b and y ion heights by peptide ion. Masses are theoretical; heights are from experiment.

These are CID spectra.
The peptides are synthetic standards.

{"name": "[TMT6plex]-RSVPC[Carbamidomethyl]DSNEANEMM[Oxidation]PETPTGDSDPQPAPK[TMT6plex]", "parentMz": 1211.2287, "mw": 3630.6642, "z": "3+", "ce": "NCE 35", "productMz": [1912.916, 1866.798, 1765.881, 1719.763, 1668.828, 1623.707, 1588.722, 1580.191, 1539.785, 1530.657, 1496.134, 1482.131, 1459.680, 1438.738, 1432.104, 1402.115, 1383.578, 1345.637, 1344.602, 1341.685, 1326.065, 1282.549, 1274.600, 1244.064, 1240.637, 1225.035, 1196.524, 1183.616, 1179.543, 1145.557, 1144.025, 1097.474, 1087.003, 1068.589, 1046.950, 1031.514, 1022.482, 981.557, 956.962, 944.482, 933.903, 883.444, 866.530, 860.385, 834.918, 829.455, 794.865, 770.396, 769.477, 730.344, 719.872, 673.322, 671.346, 669.424, 641.418, 637.803, 592.311, 573.282, 572.372, 544.366, 473.303, 472.745, 376.276], "height": [1, 11, 13, 4, 1, 1, 5, 12, 8, 6, 7, 3, 3, 14, 2, 2, 100, 5, 12, 2, 2, 20, 3, 2, 4, 3, 10, 28, 39, 12, 7, 12, 2, 17, 14, 2, 5, 3, 3, 25, 20, 13, 77, 9, 3, 2, 5, 3, 2, 3, 5, 1, 1, 1, 28, 3, 1, 3, 10, 3, 20, 5, 4], "ann": ["y(16)", "b(14)", "y(15)", "b(13)", "y(14)", "y(28)(2+)", "b(12)", "y(27)(2+)", "y(13)", "y(26)(2+)", "b(25)(2+)", "y(25)(2+)", "b(11)", "y(12)", "b(24)(2+)", "y(24)(2+)", "b(23)(2+)", "b(10)", "y(23)(2+)", "y(11)", "b(22)(2+)", "b(21)(2+)", "b(9)", "y(21)(2+)", "y(10)", "b(20)(2+)", "b(19)(2+)", "y(9)", "y(20)(2+)", "b(8)", "y(19)(2+)", "b(17)(2+)", "y(18)(2+)", "y(8)", "b(16)(2+)", "b(7)", "y(17)(2+)", "y(7)", "y(16)(2+)", "b(6)", "b(14)(2+)", "y(15)(2+)", "y(6)", "b(13)(2+)", "y(14)(2+)", "b(5)", "b(12)(2+)", "y(13)(2+)", "y(5)", "b(11)(2+)", "y(12)(2+)", "b(10)(2+)", "y(11)(2+)", "b(4)", "y(4)", "b(9)(2+)", "y(9)(2+)", "b(8)(2+)", "b(3)", "y(3)", "b(2)", "b(6)(2+)", "y(1)"]}

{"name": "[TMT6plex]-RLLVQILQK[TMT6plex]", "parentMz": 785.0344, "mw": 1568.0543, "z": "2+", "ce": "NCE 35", "productMz": [1193.793, 1183.798, 1070.714, 1065.735, 957.629, 952.651, 858.561, 839.566, 730.502, 711.508, 617.418, 612.439, 597.400, 592.402, 533.371, 504.334, 499.355, 479.318, 476.829, 429.784, 420.287, 386.271, 376.276], "height": [46, 29, 15, 29, 15, 17, 25, 15, 27, 25, 37, 12, 19, 15, 6, 29, 4, 4, 6, 4, 6, 13, 100], "ann": ["b(8)", "y(8)", "y(7)", "b(7)", "y(6)", "b(6)", "y(5)", "b(5)", "y(4)", "b(4)", "y(3)", "b(3)", "b(8)(2+)", "y(8)(2+)", "b(7)(2+)", "y(2)", "b(2)", "y(6)(2+)", "b(6)(2+)", "y(5)(2+)", "b(5)(2+)", "b(1)", "y(1)"]}

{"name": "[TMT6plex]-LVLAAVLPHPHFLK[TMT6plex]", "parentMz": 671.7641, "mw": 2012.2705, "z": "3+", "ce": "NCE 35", "productMz": [1143.745, 1104.652, 1007.599, 1006.686, 909.633, 870.540, 836.019, 819.508, 796.549, 786.485, 773.487, 762.966, 729.943, 697.481, 694.424, 689.432, 658.906, 636.428, 626.444, 620.903, 609.371, 572.376, 555.407, 552.829, 504.303, 489.360, 442.323, 435.774, 387.247, 376.276, 343.254], "height": [10, 14, 4, 2, 71, 100, 18, 12, 63, 16, 18, 12, 10, 35, 8, 15, 11, 59, 19, 6, 6, 41, 13, 41, 6, 34, 13, 42, 10, 34, 15], "ann": ["b(9)", "y(7)", "y(6)", "b(8)", "b(7)", "y(5)", "y(13)(2+)", "b(13)(2+)", "b(6)", "y(12)(2+)", "y(4)", "b(12)(2+)", "y(11)(2+)", "b(5)", "y(10)(2+)", "b(11)(2+)", "y(9)(2+)", "y(3)", "b(4)", "b(10)(2+)", "y(8)(2+)", "b(9)(2+)", "b(3)", "y(7)(2+)", "y(6)(2+)", "y(2)", "b(2)", "y(5)(2+)", "y(4)(2+)", "y(1)", "b(1)"]}

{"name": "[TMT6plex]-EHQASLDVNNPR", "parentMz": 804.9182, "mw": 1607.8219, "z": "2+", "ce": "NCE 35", "productMz": [1434.718, 1337.665, 1250.624, 1223.622, 1113.565, 1109.579, 1010.510, 985.506, 914.469, 895.484, 827.437, 782.399, 717.862, 714.353, 695.367, 669.336, 625.815, 624.330, 612.315, 599.326, 555.293, 505.759, 500.258, 496.272, 386.215, 359.213, 272.172], "height": [2, 13, 25, 6, 14, 6, 79, 26, 19, 7, 5, 9, 2, 11, 14, 3, 9, 21, 2, 100, 2, 7, 5, 15, 3, 14, 7], "ann": ["b(11)", "b(10)", "y(11)", "b(9)", "y(10)", "b(8)", "b(7)", "y(9)", "y(8)", "b(6)", "y(7)", "b(5)", "b(11)(2+)", "y(6)", "b(4)", "b(10)(2+)", "y(11)(2+)", "b(3)", "b(9)(2+)", "y(5)", "b(8)(2+)", "b(7)(2+)", "y(4)", "b(2)", "y(3)", "b(1)", "y(2)"]}

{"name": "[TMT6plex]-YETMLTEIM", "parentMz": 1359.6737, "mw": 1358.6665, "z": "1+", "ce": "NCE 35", "productMz": [1210.623, 1097.539, 968.496, 867.448, 754.364, 623.324, 522.276], "height": [100, 91, 27, 34, 21, 10, 6], "ann": ["b(8)", "b(7)", "b(6)", "b(5)", "b(4)", "b(3)", "b(2)"]}

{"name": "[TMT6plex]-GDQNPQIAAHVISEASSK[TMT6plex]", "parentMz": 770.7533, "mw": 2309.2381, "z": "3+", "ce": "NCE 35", "productMz": [1441.821, 1328.737, 1261.649, 1257.700, 1186.663, 1124.590, 1053.553, 1049.604, 1012.534, 982.516, 967.992, 955.021, 950.536, 924.476, 890.991, 880.960, 869.431, 845.442, 837.452, 833.970, 785.444, 780.920, 750.419, 741.373, 737.404, 721.414, 680.862, 664.872, 644.320, 631.328, 629.354, 621.377, 593.835, 550.340, 530.277, 525.306, 475.771, 463.308, 419.229, 402.219, 376.276, 375.713], "height": [1, 5, 1, 6, 11, 33, 17, 29, 1, 13, 7, 7, 78, 18, 3, 45, 13, 30, 56, 4, 2, 4, 35, 7, 88, 13, 100, 4, 18, 66, 6, 34, 11, 31, 2, 18, 3, 15, 2, 7, 25, 1], "ann": ["y(12)", "y(11)", "b(10)", "y(10)", "y(9)", "b(9)", "b(8)", "y(8)", "y(17)(2+)", "b(7)", "b(17)(2+)", "y(16)(2+)", "y(7)", "b(16)(2+)", "y(15)(2+)", "b(15)(2+)", "b(6)", "b(14)(2+)", "y(6)", "y(14)(2+)", "y(13)(2+)", "b(13)(2+)", "y(5)", "b(5)", "b(12)(2+)", "y(12)(2+)", "b(11)(2+)", "y(11)(2+)", "b(4)", "b(10)(2+)", "y(10)(2+)", "y(4)", "y(9)(2+)", "y(3)", "b(3)", "y(8)(2+)", "y(7)(2+)", "y(2)", "y(6)(2+)", "b(2)", "y(1)", "y(5)(2+)"]}

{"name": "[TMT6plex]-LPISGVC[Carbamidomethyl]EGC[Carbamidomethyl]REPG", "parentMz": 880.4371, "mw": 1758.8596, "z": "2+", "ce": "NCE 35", "productMz": [1417.620, 1320.567, 1302.638, 1207.483, 1142.608, 1120.451, 1085.586, 1063.430, 964.361, 956.544, 842.921, 804.331, 796.513, 794.395, 729.873, 709.314, 697.445, 675.288, 640.423, 618.266, 553.391, 458.236, 440.307, 343.254], "height": [100, 3, 2, 17, 2, 10, 13, 3, 10, 4, 2, 4, 7, 36, 17, 6, 4, 19, 4, 1, 6, 1, 2, 30], "ann": ["y(13)", "y(12)", "b(10)", "y(11)", "b(9)", "y(10)", "b(8)", "y(9)", "y(8)", "b(7)", "b(13)(2+)", "y(7)", "b(6)", "b(12)(2+)", "b(11)(2+)", "y(13)(2+)", "b(5)", "y(6)", "b(4)", "y(5)", "b(3)", "y(4)", "b(2)", "b(1)"]}

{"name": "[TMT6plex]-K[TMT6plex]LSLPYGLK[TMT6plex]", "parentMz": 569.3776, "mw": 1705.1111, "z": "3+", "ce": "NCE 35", "productMz": [1119.698, 1006.613, 919.581, 900.628, 806.497, 787.544, 709.445, 700.512, 665.929, 609.387, 587.428, 580.876, 546.381, 499.344, 489.360, 460.294, 450.818, 403.752, 394.276, 376.276, 355.226, 350.760, 294.218], "height": [1, 4, 4, 21, 82, 8, 18, 2, 9, 15, 2, 16, 53, 11, 17, 2, 100, 21, 90, 25, 2, 9, 5], "ann": ["y(8)", "y(7)", "y(6)", "b(4)", "y(5)", "b(3)", "y(4)", "b(2)", "b(8)(2+)", "b(7)(2+)", "b(1)", "b(6)(2+)", "y(3)", "b(5)(2+)", "y(2)", "y(6)(2+)", "b(4)(2+)", "y(5)(2+)", "b(3)(2+)", "y(1)", "y(4)(2+)", "b(2)(2+)", "b(1)(2+)"]}

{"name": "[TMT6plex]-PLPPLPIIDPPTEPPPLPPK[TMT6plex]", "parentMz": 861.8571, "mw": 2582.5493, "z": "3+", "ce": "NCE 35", "productMz": [1609.940, 1480.898, 1282.797, 1204.714, 1185.745, 1103.666, 1072.632, 1070.718, 1024.106, 975.579, 974.624, 957.633, 919.037, 877.571, 844.549, 813.969, 780.518, 757.427, 747.497, 699.913, 683.465, 651.387, 570.381, 552.337, 487.815, 473.328, 440.307, 439.289, 390.763, 376.276, 285.694], "height": [23, 1, 1, 2, 34, 4, 3, 14, 1, 23, 52, 4, 3, 4, 9, 4, 5, 9, 9, 51, 2, 2, 16, 3, 100, 5, 4, 12, 1, 8, 5], "ann": ["b(13)", "b(12)", "b(10)", "y(9)", "b(9)", "y(8)", "y(18)(2+)", "b(8)", "y(17)(2+)", "y(16)(2+)", "y(7)", "b(7)", "y(15)(2+)", "y(6)", "b(6)", "y(13)(2+)", "y(5)", "y(12)(2+)", "b(5)", "y(11)(2+)", "y(4)", "y(10)(2+)", "y(3)", "y(8)(2+)", "y(7)(2+)", "y(2)", "b(2)", "y(6)(2+)", "y(5)(2+)", "y(1)", "y(3)(2+)"]}

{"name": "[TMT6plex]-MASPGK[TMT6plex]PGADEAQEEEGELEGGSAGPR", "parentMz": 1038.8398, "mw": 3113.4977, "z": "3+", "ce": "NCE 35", "productMz": [1859.789, 1744.762, 1615.719, 1544.682, 1499.793, 1470.700, 1416.624, 1393.663, 1377.654, 1370.750, 1358.145, 1342.136, 1314.629, 1298.620, 1287.581, 1257.607, 1255.723, 1250.094, 1221.583, 1193.086, 1158.539, 1136.544, 1072.023, 1042.954, 1030.612, 1029.496, 994.427, 978.990, 972.474, 965.917, 914.469, 872.885, 849.948, 843.432, 808.363, 785.919, 772.845, 750.400, 730.348, 708.815, 685.879, 673.354, 628.365, 601.305, 592.847, 564.336, 544.284, 519.280, 515.252, 487.262, 432.248, 400.230, 361.211, 329.193], "height": [2, 17, 7, 3, 2, 10, 15, 8, 19, 8, 4, 21, 4, 31, 15, 21, 4, 6, 4, 14, 23, 24, 4, 2, 18, 30, 7, 28, 4, 6, 31, 3, 28, 31, 2, 18, 3, 27, 10, 1, 100, 1, 4, 32, 2, 1, 2, 26, 29, 2, 14, 3, 11, 2], "ann": ["y(18)", "y(17)", "y(16)", "y(15)", "b(11)", "b(26)(2+)", "y(14)", "b(24)(2+)", "y(26)(2+)", "b(10)", "b(23)(2+)", "y(25)(2+)", "b(22)(2+)", "y(24)(2+)", "y(13)", "b(20)(2+)", "b(9)", "y(23)(2+)", "y(22)(2+)", "b(19)(2+)", "y(12)", "b(18)(2+)", "b(17)(2+)", "y(21)(2+)", "b(6)", "y(11)", "y(20)(2+)", "b(15)(2+)", "y(10)", "y(19)(2+)", "b(14)(2+)", "y(17)(2+)", "b(13)(2+)", "y(9)", "y(16)(2+)", "b(12)(2+)", "y(15)(2+)", "b(11)(2+)", "y(8)", "y(14)(2+)", "b(10)(2+)", "b(5)", "b(9)(2+)", "y(7)", "b(8)(2+)", "b(7)(2+)", "y(6)", "b(3)", "y(11)(2+)", "y(5)", "b(2)", "y(4)", "b(1)", "y(3)"]}

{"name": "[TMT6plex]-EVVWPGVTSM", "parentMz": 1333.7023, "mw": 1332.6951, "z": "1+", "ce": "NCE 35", "productMz": [1184.651, 1097.619, 996.572, 897.503, 840.482, 777.360, 743.429, 591.281, 557.350, 458.281], "height": [14, 17, 39, 12, 4, 17, 100, 13, 53, 21], "ann": ["b(9)", "b(8)", "b(7)", "b(6)", "b(5)", "y(7)", "b(4)", "y(6)", "b(3)", "b(2)"]}

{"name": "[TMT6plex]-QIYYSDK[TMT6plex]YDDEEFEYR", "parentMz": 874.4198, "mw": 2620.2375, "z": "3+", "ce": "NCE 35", "productMz": [1622.754, 1519.820, 1265.496, 1224.070, 1142.539, 1132.515, 1102.432, 1078.017, 1075.973, 1004.483, 999.498, 994.442, 987.405, 939.962, 912.910, 884.472, 875.440, 817.927, 811.880, 797.440, 760.414, 743.336, 678.882, 634.376, 633.251, 614.293, 471.313, 467.225, 372.172, 358.229, 338.182], "height": [2, 4, 6, 17, 60, 31, 7, 19, 25, 25, 61, 9, 39, 23, 8, 3, 2, 100, 73, 12, 9, 21, 10, 14, 1, 22, 15, 2, 11, 16, 38], "ann": ["y(10)", "b(8)", "y(9)", "b(15)(2+)", "b(14)(2+)", "y(15)(2+)", "y(8)", "b(13)(2+)", "y(14)(2+)", "b(12)(2+)", "b(6)", "y(13)(2+)", "y(7)", "b(11)(2+)", "y(12)(2+)", "b(5)", "b(10)(2+)", "b(9)(2+)", "y(10)(2+)", "b(4)", "b(8)(2+)", "y(5)", "b(7)(2+)", "b(3)", "y(9)(2+)", "y(4)", "b(2)", "y(3)", "y(5)(2+)", "b(1)", "y(2)"]}